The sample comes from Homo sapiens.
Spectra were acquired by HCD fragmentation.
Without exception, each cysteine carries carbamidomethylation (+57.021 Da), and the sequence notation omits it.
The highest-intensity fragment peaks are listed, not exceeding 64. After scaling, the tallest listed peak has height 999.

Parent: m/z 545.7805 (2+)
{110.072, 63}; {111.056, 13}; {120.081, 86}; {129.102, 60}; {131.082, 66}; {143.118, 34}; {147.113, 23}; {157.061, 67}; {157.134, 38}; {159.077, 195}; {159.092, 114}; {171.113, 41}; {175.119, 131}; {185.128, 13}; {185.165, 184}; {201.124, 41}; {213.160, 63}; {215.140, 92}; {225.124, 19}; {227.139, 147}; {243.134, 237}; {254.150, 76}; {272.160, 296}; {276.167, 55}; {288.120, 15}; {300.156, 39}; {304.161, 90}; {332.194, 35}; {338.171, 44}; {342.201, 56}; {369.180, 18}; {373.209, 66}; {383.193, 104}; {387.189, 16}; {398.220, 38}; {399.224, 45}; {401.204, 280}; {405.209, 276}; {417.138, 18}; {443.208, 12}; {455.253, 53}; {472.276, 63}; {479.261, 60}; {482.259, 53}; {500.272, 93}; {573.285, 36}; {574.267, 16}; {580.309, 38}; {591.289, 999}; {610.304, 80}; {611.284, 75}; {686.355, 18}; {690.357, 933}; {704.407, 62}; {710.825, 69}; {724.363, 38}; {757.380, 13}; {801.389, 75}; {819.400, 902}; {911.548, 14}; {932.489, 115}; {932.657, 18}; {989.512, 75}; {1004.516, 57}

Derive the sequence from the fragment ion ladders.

With m/z 545.7805 and charge 2+, the precursor has a neutral mass of 1089.546 Da.

From the C-terminus, the y series, with water plus one proton (19.018) as its origin:
y1 175.119: +156.101 = R
y2 304.161: +129.042 = E
y3 405.209: +101.048 = T
y4 591.289: +186.080 = W
y5 690.357: +99.068 = V
y6 819.400: +129.043 = E
y7 932.489: +113.089 = L/I
y8 989.512: +57.023 = G
Going from the last y ion to the whole peptide (MH+): 101.04 = T

b series (read from the N-terminus; start 1.007, a proton):
b2 159.077: +158.070 = a gap that may be A + S, or G + T (this step gives no order)
b3 272.160: +113.083 = L/I
b4 401.204: +129.044 = E
b5 500.272: +99.068 = V
b6 686.355: +186.083 = W
From: last b ion; to: whole peptide (MH+ - H2O); difference: 386.19 = a gap, not read here

The match is the peptide TGLEVWTER. Its calculated mass is 1089.545 Da. Caveat: nothing in these steps tells L from I.

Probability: 99%
Ion assignments: a2 131.082, int GL-CO 143.118, b2 159.077, Imm-W 159.092, int GL 171.113, y1 175.119, int LE-CO 215.140, int LE-H2O 225.124, int LE 243.134, b3-H2O 254.150, b3 272.160, int GLE 300.156, y2 304.161, int LEV 342.201, a4 373.209, b4-H2O 383.193, int GLEV 399.224, b4 401.204, y3 405.209, a5 472.276, b5-H2O 482.259, b5 500.272, y4-NH3 574.267, y4 591.289, b6 686.355, y5 690.357, y6-H2O 801.389, y6 819.400, y7 932.489, y8 989.512